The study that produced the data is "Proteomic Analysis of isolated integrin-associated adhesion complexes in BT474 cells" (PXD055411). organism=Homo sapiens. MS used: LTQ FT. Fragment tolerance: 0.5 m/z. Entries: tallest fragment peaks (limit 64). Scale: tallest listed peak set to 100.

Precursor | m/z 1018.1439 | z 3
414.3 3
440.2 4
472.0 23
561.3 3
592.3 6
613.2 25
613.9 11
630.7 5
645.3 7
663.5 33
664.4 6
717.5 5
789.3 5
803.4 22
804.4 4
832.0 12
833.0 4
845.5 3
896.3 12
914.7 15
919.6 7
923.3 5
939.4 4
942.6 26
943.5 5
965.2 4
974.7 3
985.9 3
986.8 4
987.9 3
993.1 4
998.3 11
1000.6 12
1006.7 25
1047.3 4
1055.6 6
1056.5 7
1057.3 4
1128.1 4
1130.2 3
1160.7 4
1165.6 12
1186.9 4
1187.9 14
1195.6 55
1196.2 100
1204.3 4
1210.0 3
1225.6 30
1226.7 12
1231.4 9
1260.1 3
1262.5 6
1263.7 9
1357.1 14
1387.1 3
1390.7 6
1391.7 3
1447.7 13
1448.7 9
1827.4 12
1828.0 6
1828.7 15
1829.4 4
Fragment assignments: no assignments
Ranked matches: none found
Neutral mass: 3051.410 Da